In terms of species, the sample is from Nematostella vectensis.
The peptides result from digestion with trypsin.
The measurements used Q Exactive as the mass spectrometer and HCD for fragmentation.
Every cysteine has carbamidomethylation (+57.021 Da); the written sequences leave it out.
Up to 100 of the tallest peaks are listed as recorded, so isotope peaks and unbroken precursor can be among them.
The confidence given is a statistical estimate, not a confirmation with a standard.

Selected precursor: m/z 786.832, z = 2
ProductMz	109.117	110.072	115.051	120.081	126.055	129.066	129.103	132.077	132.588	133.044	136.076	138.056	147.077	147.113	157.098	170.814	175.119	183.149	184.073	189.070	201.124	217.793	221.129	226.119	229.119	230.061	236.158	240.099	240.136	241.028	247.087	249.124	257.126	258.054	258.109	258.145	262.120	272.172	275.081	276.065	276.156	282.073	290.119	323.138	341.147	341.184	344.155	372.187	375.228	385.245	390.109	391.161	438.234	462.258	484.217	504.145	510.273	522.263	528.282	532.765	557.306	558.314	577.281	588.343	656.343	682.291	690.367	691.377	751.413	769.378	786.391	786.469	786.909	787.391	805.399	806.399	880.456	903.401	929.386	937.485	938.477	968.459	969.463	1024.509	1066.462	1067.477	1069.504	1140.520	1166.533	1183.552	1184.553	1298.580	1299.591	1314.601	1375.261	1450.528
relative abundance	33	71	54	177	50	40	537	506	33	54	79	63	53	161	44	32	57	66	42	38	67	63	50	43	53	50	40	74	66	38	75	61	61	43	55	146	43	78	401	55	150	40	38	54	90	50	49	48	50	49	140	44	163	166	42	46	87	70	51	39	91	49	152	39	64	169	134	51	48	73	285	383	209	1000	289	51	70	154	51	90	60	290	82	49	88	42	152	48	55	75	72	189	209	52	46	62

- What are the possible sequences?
  NCDNTYDLDSVEK (99%)

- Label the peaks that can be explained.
  129.103	y1-H2O
133.044	imm C(cam)
136.076	imm Y
147.113	y1
247.087	a2
258.054	b2-NH3
258.145	y2-H2O
275.081	b2
276.156	y2
375.228	y3
390.109	b3
462.258	y4
577.281	y5
690.367	y6
805.399	y7
806.399	y7 isotope
968.459	y8
969.463	y8 isotope
1069.504	y9
1166.533	y10-NH3
1183.552	y10
1184.553	y10 isotope
1298.580	y11
1299.591	y11 isotope